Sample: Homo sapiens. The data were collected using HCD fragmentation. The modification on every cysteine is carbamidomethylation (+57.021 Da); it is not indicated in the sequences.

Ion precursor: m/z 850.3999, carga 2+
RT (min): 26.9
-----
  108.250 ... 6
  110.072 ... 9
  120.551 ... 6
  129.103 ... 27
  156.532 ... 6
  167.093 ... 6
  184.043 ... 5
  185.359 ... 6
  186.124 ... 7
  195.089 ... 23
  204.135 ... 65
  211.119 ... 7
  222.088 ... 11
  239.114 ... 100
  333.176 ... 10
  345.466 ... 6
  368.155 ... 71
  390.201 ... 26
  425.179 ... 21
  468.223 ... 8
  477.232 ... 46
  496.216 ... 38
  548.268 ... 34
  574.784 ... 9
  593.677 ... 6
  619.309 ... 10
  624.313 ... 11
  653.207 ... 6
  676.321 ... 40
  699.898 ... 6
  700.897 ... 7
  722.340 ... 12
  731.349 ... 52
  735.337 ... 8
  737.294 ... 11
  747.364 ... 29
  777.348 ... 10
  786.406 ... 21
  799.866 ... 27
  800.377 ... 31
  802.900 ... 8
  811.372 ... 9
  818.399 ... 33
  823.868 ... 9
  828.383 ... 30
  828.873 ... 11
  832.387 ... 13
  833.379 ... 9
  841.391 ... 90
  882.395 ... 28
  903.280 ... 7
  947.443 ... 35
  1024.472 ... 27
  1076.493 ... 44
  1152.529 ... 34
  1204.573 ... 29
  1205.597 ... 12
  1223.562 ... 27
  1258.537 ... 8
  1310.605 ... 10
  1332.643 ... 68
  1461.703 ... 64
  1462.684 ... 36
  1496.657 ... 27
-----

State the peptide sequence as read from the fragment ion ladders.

The precursor at m/z 850.3999 with charge 2+ has a neutral mass of 1698.785 Da.

Reading the y ions from the C-terminus, with water plus a proton (19.018) as the start:
y2 204.135: +185.117 = possibly G + K (order not shown)
y3 333.176: +129.041 = E
y4 390.201: +57.025 = G
y5 477.232: +87.031 = S
y6 548.268: +71.036 = A
y7 619.309: +71.041 = A
y8 676.321: +57.012 = G
y9 747.364: +71.043 = A
y10 818.399: +71.035 = A
y11 947.443: +129.044 = E
y12 1076.493: +129.050 = E
y13 1204.573: +128.080 = K
y 1332.643: +128.070 = possibly Q, or A + G (order not shown)
y 1461.703: +129.060 = E
How far from the last y ion to MH+? 238.09 = possibly H + T (order not shown)

b series from the N-terminal end, starting value H+ (1.007):
b2 239.114: +238.107 = possibly H + T (order not shown)
b3 368.155: +129.041 = E
b4 425.179: +57.024 = G
b5 496.216: +71.037 = A
b6 624.313: +128.097 = K
b8 882.395: +258.082 = a mass that would fit E + E
b10 1024.472: +142.077 = a mass that would fit A + A
b 1152.529: +128.057 = possibly Q, or A + G (order not shown)
b 1223.562: +71.033 = A
b 1310.605: +87.043 = S
b 1496.657: +186.052 = possibly A + D, or E + G (order not shown)
(MH+ - H2O) less the final b ion: 185.12 = possibly G + K (order not shown)

These singly charged ions give only part of the sequence: [238.107]EGAKEEAAGAASGE[185.117].

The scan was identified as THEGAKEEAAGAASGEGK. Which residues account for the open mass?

Gap 238.107 -> TH (238.107)
Gap 185.117 -> GK (185.116)
Peptide mass: 1698.781 Da (calculated).

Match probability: 0.99
Ion assignments: 110.072 (H immonium) | 129.103 (y1-H2O+) | 186.124 (y2-H2O+) | 204.135 (y2+) | 211.119 (a2+) | 239.114 (b2+) | 333.176 (y3+) | 368.155 (b3+) | 390.201 (y4+) | 425.179 (b4+) | 468.223 (b9-H2O++) | 477.232 (y5+) | 496.216 (b5+) | 548.268 (y6+) | 619.309 (y7+) | 624.313 (b6+) | 676.321 (y8+) | 722.340 (y16-H2O++) | 731.349 (y16++) | 735.337 (b7-H2O+) | 747.364 (y9+) | 777.348 (b17++) | 799.866 (y17++) | 800.377 (y10-H2O+) | 818.399 (y10+) | 841.391 (prec-H2O++) | 882.395 (b8+) | 947.443 (y11+) | 1024.472 (b10+) | 1076.493 (y12+) | 1152.529 (b12+) | 1204.573 (y13+) | 1223.562 (b13+) | 1310.605 (b14+) | 1332.643 (y15+) | 1461.703 (y16+) | 1496.657 (b16+)